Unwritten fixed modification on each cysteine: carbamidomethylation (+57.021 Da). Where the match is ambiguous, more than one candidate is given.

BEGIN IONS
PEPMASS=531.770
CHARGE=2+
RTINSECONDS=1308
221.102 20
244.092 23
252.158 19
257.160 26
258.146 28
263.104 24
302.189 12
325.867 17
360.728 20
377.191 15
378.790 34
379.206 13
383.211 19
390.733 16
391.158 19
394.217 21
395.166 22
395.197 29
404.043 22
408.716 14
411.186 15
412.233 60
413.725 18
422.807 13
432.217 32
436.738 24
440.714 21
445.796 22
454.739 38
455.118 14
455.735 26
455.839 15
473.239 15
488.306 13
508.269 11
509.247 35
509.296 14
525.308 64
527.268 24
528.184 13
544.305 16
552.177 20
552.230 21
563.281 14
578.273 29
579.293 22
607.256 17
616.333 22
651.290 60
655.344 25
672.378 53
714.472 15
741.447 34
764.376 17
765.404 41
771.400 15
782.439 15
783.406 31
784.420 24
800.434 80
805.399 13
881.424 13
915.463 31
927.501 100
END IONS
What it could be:
  FDQFLHQK - 0.99
Chemical formula: C50H71N13O13 | Theoretical neutral mass: 1061.5294 Da | Explained intensity: 31% | Bond coverage: 5 of 7 | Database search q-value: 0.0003 | From protein: Receptor expression-enhancing protein 5 (REEP5, Q29RM3) | Protein positions: 9-16 | Taxon: Bos taurus | Measured neutral mass: 1061.525 Da
Annotated peaks: y2-H2O 257.160; y2-NH3 258.146; b2 263.104; int LHQ 379.206; b3 391.158; y3-H2O 394.217; y3-NH3 395.197; y3 412.233; y4 525.308; y5-NH3 655.344; y5 672.378; y6-NH3 783.406; y6 800.434; y7 915.463

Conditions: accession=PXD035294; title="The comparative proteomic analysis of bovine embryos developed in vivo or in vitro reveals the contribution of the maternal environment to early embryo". The sample was taken from Bos taurus. Digested with trypsin. The instrument used was timsTOF.